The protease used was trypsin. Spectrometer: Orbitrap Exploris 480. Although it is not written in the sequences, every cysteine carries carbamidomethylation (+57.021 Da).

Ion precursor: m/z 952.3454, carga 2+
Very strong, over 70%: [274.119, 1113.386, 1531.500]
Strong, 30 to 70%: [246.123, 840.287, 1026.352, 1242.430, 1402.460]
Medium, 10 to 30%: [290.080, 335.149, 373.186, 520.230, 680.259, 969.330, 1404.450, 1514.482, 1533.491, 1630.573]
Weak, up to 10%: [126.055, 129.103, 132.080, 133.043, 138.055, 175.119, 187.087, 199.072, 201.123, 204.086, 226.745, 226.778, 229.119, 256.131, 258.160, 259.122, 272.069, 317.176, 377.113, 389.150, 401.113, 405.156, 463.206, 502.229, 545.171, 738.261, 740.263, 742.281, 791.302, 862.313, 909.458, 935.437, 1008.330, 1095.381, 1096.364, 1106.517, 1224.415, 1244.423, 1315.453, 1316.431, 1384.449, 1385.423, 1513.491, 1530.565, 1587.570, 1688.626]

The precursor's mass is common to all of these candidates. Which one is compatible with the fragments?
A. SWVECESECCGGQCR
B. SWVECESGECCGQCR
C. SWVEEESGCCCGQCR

Answer: B, SWVECESGECCGQCR. b and y ions matched: 15 for A, 19 for B and 14 for C.

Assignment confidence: confident
Assigned peaks: 175.119: y(1), 335.149: y(2), 463.206: y(3), 520.230: y(4), 680.259: y(5), 840.287: y(6), 969.330: y(7), 1026.352: y(8), 1113.386: y(9), 1242.430: y(10), 1402.460: y(11), 1531.500: y(12), 1630.573: y(13), 274.119: b(2), 373.186: b(3), 502.229: b(4), 791.302: b(6), 1224.415: b(10), 1384.449: b(11), 1095.381: y(9)-H2O, 1096.364: y(9)-NH3, 1385.423: y(11)-NH3, 1513.491: y(12)-H2O, 1514.482: y(12)-NH3, 246.123: a(2), 201.123: int VE-CO, 229.119: int VE, 272.069: int EC-H2O, 290.080: int EC, 377.113: int CES, 389.150: int VEC, 133.043: imm C(cam)